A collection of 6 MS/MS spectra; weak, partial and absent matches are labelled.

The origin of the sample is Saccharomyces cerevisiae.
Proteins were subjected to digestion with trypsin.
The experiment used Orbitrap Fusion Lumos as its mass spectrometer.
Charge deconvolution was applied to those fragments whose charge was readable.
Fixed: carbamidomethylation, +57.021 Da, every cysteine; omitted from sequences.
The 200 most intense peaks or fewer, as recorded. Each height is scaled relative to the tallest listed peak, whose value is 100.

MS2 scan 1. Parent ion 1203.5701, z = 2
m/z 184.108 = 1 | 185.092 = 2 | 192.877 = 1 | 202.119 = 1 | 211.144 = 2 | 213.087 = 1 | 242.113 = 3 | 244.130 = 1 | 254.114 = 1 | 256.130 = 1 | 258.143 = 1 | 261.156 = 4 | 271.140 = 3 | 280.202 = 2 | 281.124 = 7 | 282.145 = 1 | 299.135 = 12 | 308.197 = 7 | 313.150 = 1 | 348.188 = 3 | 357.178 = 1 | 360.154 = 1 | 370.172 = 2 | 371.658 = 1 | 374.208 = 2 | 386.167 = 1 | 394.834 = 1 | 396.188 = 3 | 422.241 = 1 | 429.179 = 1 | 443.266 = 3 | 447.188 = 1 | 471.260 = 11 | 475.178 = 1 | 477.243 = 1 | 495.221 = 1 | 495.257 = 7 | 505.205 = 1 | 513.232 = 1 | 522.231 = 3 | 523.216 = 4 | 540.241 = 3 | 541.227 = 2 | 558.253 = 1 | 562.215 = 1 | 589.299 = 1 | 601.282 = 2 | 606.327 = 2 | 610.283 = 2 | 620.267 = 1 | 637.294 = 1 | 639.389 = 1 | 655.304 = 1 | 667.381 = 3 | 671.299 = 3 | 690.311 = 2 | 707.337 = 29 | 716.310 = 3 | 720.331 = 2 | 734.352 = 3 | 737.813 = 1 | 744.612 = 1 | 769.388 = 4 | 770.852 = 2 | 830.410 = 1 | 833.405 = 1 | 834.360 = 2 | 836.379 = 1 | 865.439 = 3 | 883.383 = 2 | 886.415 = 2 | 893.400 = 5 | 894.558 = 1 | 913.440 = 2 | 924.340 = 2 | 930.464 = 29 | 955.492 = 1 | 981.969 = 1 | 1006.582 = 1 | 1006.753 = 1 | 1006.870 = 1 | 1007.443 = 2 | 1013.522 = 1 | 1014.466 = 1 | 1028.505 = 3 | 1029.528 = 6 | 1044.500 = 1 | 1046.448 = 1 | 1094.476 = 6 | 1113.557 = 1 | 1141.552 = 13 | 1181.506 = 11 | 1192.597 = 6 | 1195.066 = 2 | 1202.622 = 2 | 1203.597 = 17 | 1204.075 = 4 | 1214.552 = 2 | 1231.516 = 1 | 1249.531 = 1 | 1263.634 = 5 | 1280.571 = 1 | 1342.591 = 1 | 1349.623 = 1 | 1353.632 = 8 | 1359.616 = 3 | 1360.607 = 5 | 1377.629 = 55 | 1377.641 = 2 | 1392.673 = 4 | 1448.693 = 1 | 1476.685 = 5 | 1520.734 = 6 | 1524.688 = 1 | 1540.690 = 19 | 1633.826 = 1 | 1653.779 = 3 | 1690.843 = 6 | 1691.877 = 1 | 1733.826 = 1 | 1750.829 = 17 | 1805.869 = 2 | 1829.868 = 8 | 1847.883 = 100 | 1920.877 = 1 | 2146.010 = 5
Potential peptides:
  KEDLDDGLQEAYVPINENSTR | 0.99
Error: -3.7 ppm
Protein match: Probable ATP-dependent RNA helicase DHR1 (ECM16, Q04217)
Taxon: Saccharomyces cerevisiae
Stretches of unproven order: K1-E2, D3-L4, N16-E17, N18-R21
Annotation:
477.243 y4
720.331 y6
833.405 y7
930.464 y8
1029.528 y9
1192.597 y10
1263.634 y11
1392.673 y12
1520.734 y13
1633.826 y14
1690.843 y15
1805.869 y16
1920.877 y17
258.143 b2
601.282 b5
716.310 b6
886.415 b8
1014.466 b9
1214.552 b11
1377.629 b12
1476.685 b13
913.440 y8-NH3
1359.616 b12-H2O
1349.623 a12
1448.693 a13
1195.066 precursor-NH3²⁺
357.178 internal INE
655.304 internal PINENS

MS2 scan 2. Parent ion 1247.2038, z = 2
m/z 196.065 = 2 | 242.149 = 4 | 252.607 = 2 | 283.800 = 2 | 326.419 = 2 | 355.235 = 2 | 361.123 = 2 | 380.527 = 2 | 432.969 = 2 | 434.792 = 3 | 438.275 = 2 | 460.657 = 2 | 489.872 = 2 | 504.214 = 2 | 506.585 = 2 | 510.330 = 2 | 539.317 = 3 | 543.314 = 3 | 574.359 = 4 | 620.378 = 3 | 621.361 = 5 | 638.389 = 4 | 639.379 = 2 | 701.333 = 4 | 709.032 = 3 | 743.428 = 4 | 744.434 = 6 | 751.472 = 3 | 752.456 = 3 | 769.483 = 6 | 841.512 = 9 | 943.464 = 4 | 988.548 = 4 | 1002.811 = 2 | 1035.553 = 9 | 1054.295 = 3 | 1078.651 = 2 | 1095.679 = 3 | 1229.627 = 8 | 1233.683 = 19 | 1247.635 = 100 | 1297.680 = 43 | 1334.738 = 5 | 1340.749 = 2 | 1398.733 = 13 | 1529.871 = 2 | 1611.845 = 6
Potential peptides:
  QIITTVLLNVTPPDM[Oxidation]PGINLISK | 0.90
Error: +0.3 ppm
Protein match: DNA-directed RNA polymerase I subunit RPA190 (RPA190, P10964)
Taxon: Saccharomyces cerevisiae
Stretches of unproven order: Q1-I2, T4-L7, N9-V10, P12-D14, P16-I18, N19-K23
Annotation:
574.359 y5
841.512 y8
988.548 y9
1297.680 y12
1398.733 y13
1611.845 y15
242.149 b2
355.235 b3
769.483 b7
1095.679 b10
1233.683 y12-CH4SO
1334.738 y13-CH4SO
438.275 b4-H2O
539.317 b5-H2O
638.389 b6-H2O
639.379 b6-NH3
751.472 b7-H2O
752.456 b7-NH3
1078.651 b10-NH3

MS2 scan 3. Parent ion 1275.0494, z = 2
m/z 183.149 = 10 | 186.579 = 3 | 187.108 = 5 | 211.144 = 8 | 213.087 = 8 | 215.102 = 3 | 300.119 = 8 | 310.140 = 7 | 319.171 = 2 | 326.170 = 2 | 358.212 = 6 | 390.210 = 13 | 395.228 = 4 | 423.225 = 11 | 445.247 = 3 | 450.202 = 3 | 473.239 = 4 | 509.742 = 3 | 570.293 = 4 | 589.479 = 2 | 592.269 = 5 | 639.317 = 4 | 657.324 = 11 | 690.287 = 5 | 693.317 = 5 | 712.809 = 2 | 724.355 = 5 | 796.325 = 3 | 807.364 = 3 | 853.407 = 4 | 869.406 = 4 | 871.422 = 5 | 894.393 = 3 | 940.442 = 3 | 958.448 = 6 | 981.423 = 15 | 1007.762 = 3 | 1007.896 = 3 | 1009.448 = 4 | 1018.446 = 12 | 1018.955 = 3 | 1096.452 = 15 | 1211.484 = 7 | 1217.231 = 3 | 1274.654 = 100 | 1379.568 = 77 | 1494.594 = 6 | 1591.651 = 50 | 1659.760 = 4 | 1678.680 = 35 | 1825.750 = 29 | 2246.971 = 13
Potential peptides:
  DVSPDPIFSPDPADDSSNTSDAGSR | 0.99
Error: +0.2 ppm
Protein match: Transcriptional regulatory protein DOT6 (DOT6, P40059)
Taxon: Saccharomyces cerevisiae
Stretches of unproven order: D1-V2, S3-D5, P6-I7, P12-A13, S20-D21, G23-R25
Annotation:
319.171 y3
390.210 y4
592.269 y6
693.317 y7
807.364 y8
894.393 y9
981.423 y10
1096.452 y11
1211.484 y12
1379.568 y14
690.287 y14²⁺
1494.594 y15
1591.651 y16
796.325 y16²⁺
1678.680 y17
1825.750 y18
1018.446 y20²⁺
215.102 b2
724.355 b7
871.422 b8
958.448 b9
1009.448 y20-H2O²⁺
853.407 b8-H2O
940.442 b9-H2O
187.108 a2
183.149 internal PI-CO
211.144 internal PI
213.087 internal PD
300.119 internal SPD
310.140 internal PDP
326.170 internal DPI
358.212 internal PIF
423.225 internal PDPI
445.247 internal PIFS
473.239 internal DPIF
570.293 internal PDPIF
657.324 internal PDPIFS
1018.955 y20²⁺ M+1

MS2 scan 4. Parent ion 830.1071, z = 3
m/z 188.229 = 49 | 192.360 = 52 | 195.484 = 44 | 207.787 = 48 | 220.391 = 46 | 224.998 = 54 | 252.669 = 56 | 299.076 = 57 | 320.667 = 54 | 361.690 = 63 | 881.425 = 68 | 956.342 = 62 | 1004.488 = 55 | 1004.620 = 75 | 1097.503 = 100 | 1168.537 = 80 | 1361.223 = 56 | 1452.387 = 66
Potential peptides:
  EPAELVLTIAAVLASEEEFETVK | 0.60
Annotation:
881.425 y7
1097.503 y9
1168.537 y10

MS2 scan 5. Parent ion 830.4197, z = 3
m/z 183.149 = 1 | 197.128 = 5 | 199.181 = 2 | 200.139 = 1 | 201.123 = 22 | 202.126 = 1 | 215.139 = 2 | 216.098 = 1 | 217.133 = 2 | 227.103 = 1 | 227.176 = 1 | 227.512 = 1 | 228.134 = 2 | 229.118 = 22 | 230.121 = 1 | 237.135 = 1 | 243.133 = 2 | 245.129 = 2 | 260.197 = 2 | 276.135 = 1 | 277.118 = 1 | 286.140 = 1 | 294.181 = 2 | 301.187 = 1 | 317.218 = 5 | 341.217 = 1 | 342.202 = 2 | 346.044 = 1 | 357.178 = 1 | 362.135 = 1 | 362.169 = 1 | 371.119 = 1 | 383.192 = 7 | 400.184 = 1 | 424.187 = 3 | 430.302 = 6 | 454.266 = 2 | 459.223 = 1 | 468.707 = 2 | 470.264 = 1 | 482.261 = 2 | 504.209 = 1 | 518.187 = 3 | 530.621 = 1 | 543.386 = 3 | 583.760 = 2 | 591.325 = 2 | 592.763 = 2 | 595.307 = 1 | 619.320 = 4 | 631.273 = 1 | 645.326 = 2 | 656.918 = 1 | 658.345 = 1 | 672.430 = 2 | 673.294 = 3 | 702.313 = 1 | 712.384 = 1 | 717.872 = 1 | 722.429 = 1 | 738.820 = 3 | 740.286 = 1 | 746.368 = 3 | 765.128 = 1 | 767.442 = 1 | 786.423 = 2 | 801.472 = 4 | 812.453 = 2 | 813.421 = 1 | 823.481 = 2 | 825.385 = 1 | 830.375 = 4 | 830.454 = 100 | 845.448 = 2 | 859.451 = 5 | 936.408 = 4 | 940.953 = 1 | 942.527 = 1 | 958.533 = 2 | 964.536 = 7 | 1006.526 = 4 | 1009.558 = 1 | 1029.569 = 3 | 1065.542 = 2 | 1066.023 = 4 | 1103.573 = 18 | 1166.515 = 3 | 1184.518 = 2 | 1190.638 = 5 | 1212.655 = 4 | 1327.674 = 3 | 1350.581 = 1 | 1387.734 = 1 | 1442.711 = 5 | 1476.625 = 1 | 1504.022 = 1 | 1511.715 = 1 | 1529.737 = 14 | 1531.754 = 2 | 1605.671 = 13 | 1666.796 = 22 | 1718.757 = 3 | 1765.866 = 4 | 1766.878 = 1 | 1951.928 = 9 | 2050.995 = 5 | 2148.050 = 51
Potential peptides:
  DLIPVADVHSDDFTYEEILGLK | 0.99
Error: -0.0 ppm
Protein match: SMY2 homolog 2 (SYH1, Q02875)
Taxon: Saccharomyces cerevisiae
Stretches of unproven order: D1-L2, F13-T14, L21-K22
Annotation:
260.197 y2
317.218 y3
430.302 y4
543.386 y5
672.430 y6
801.472 y7
964.536 y8
1212.655 y10
1327.674 y11
1442.711 y12
1529.737 y13
1666.796 y14
1765.866 y15
940.953 y16²⁺
1951.928 y17
2050.995 y18
2148.050 y19
229.118 b2
342.202 b3
1511.715 y13-H2O
825.385 y14-NH3²⁺
1066.023 y19-NH3²⁺
201.123 a2
197.128 internal PV
199.181 internal LI-CO
215.139 internal EI-CO
227.176 internal LI
237.135 internal VH
243.133 internal EI
286.140 internal VAD
383.192 internal PVAD
482.261 internal PVADV
619.320 internal PVADVH
202.126 a2 M+1
230.121 b2 M+1
1766.878 y15 M+1

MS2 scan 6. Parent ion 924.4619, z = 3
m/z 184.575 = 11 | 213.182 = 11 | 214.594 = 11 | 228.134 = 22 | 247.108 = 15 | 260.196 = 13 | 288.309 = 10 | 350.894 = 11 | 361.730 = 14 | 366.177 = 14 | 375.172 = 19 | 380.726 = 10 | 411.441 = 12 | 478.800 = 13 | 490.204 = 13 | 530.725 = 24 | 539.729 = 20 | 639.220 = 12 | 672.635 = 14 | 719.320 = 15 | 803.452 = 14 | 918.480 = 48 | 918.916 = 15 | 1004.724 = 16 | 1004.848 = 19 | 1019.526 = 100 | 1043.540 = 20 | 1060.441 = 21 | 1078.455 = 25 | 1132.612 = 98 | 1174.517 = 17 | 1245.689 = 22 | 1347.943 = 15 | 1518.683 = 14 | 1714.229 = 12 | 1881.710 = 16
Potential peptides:
  LNM[Oxidation]PDEFNTLYTAIITDDLDTVLK | 0.90
Error: +0.6 ppm
Protein match: Signal recognition particle subunit SRP72 (SRP72, P38688)
Taxon: Saccharomyces cerevisiae
Stretches of unproven order: L1-N2, P4-T9, L10-A13, D18-V22, L23-K24
Annotation:
260.196 y2
803.452 y7
918.480 y8
1019.526 y9
1132.612 y10
1245.689 y11
228.134 b2
375.172 b3
1078.455 b9
1060.441 b9-H2O
1174.517 b10-NH3